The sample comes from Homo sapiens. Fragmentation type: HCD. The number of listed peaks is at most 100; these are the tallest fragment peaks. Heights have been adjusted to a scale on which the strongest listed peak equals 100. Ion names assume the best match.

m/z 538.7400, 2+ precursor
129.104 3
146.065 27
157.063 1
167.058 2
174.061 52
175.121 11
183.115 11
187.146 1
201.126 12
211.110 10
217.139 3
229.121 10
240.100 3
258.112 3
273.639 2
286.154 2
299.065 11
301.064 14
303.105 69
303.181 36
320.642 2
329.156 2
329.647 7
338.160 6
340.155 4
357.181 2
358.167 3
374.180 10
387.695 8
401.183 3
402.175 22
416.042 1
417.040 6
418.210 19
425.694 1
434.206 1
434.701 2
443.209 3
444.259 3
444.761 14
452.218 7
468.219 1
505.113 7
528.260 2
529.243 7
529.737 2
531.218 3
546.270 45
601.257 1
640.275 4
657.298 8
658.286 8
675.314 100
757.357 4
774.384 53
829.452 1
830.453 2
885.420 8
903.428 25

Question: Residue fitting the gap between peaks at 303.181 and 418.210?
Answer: Spacing 115.029 -> aspartate (D), residue mass 115.027.

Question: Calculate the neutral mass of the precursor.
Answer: 1075.465 Da, found by subtracting 1.00728 from the m/z and multiplying the difference by 2.

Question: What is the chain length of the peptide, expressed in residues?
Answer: It contains 8 residues.

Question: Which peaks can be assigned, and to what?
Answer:
146.07: a1
174.06: b1
175.12: y1
201.13: EV-28 internal
211.11: EV-18 internal
229.12: EV internal
240.10: EQ-18 internal
258.11: EQ internal
273.64: y4(2+)
286.15: y2-17
303.11: b2
303.18: y2
329.16: y5-18(2+)
329.65: y5-17(2+)
338.16: y5(2+)
340.16: EVE-18 internal
357.18: VEQ internal
358.17: EVE internal
374.18: a3
387.70: y6(2+)
401.18: y3-17
402.18: b3
418.21: y3
443.21: y7-18(2+)
452.22: y7(2+)
528.26: y4-18
529.24: y4-17
529.74: prec-18(2+)
531.22: b4
546.27: y4
657.30: y5-18
658.29: y5-17
675.31: y5
757.36: y6-17
774.38: y6
885.42: y7-18
903.43: y7

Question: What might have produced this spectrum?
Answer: [+42.0106]-MEVEQDQR
Match confidence: 0.99

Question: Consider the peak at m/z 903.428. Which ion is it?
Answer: The ion observed at m/z 903.428 is y7. It represents the last 7 residues (EVEQDQR), charge 1+.

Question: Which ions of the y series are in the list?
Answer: y1, y2, y3, y4, y5, y6 and y7.

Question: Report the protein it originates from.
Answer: CaM kinase-like vesicle-associated protein (CAMKV, Q8NCB2), residues 267 to 274.